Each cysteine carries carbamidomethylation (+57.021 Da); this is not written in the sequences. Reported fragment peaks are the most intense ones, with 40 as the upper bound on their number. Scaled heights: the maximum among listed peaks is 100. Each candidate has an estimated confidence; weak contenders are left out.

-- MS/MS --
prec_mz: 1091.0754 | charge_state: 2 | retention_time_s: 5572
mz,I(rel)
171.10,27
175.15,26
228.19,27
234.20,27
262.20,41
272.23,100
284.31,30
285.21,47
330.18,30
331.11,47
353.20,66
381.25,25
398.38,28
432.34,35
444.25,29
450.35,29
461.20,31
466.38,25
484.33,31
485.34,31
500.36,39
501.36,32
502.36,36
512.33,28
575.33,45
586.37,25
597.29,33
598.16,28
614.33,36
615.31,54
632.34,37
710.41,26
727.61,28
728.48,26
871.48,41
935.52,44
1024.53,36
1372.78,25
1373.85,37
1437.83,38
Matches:
* IGLNFSLPLYQGGM[+15.9949]VNSQVK (0.90)
Mods: oxidation on M14; Molecular formula: C98H157N25O29S; Calculated monoisotopic mass: 2180.1300 Da; Explained intensity: 26%; Backbone bonds with an ion: 7 of 19; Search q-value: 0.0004
Labelled peaks: b6-17 at 615.31, y5 at 575.33, y9 at 935.52, b6 at 632.34, y4 at 461.20, b3 at 284.31, y4-17 at 444.25, b4 at 398.38, y2-18 at 228.19, b2 at 171.10, b4-17 at 381.25

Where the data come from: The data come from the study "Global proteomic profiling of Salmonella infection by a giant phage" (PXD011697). Taxon: Salmonella phage SPN3US. Experimental condition: material: cells; medium: M9CA medium with glucose. The peptides come from proteins digested with trypsin. The instrument used was Orbitrap Fusion Lumos. The fragment scans are low resolution (about ±0.5 m/z).